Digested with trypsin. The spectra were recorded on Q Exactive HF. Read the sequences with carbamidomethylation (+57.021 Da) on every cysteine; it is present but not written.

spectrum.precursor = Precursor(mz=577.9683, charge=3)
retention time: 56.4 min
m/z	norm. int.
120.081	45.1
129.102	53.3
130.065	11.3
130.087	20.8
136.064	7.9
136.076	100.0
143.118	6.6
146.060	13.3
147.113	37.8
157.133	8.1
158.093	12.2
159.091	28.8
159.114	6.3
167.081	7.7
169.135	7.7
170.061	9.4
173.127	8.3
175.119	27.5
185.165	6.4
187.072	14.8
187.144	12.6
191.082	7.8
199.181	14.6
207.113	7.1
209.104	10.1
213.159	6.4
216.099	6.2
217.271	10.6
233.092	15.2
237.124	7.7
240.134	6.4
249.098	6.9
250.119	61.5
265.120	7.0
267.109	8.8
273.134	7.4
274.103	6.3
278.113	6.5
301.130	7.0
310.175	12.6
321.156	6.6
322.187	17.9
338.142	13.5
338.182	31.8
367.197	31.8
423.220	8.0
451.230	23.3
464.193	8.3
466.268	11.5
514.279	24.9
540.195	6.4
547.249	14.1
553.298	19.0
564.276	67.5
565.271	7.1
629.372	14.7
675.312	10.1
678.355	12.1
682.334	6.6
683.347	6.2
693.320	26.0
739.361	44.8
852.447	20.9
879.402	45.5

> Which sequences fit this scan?
1) IAHELNTTLGESVGYK (prob. 99%)

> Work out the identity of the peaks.
y1-H2O = 129.10, y1-NH3 = 130.09, immonium Y = 136.08, y1 = 147.11, a2 = 157.13, GES internal = 274.10, y2 = 310.18, b3 = 322.19, y3 = 367.20, b4 = 451.23, y4 = 466.27, y5 = 553.30, b6 = 678.36, y6 = 682.33, b13++ = 683.35, y7 = 739.36, y8 = 852.45